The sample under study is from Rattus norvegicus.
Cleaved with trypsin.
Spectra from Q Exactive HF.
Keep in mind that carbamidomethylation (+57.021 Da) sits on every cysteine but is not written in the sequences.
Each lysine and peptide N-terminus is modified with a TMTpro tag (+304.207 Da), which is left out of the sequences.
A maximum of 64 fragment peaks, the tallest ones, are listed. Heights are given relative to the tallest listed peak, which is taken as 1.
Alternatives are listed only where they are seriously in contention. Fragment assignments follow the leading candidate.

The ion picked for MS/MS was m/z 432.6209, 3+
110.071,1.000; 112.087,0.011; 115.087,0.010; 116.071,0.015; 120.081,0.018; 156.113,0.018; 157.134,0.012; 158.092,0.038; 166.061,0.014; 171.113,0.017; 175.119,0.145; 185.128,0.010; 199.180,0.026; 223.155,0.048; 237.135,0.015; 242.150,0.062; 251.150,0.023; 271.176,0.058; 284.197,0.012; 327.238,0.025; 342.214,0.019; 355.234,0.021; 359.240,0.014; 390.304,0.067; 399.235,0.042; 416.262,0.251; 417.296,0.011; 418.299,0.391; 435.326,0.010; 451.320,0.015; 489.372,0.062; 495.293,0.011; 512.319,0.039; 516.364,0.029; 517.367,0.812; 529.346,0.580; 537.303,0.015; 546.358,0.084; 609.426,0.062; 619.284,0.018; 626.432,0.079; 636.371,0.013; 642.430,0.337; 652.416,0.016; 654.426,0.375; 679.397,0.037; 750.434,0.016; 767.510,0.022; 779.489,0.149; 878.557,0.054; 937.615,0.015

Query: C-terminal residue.
It is arginine (R).

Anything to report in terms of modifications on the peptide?
No modification to report.

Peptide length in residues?
Number of residues: 9.

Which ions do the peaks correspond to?
110.071: H immonium, 112.087: R-NH3 immonium, 157.134: internal AL-CO, 158.092: y1-NH3, 171.113: internal IG, 175.119: y1, 185.128: internal AL, 223.155: internal HI-CO, 237.135: internal VH, 242.150: internal IGA, 251.150: internal HI, 271.176: y2-NH3, 284.197: internal IIG, 342.214: y3-NH3, 355.234: internal IIGA, 359.240: y3, 390.304: a1, 399.235: y4-NH3, 416.262: y4, 418.299: b1, 489.372: a2, 512.319: y5-NH3, 517.367: b2, 529.346: y5, 626.432: a3, 642.430: y6, 654.426: b3, 767.510: b4, 779.489: y7, 878.557: y8, 937.615: b6

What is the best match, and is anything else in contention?
LVHIIGALR
Assignment confidence: secure, 99%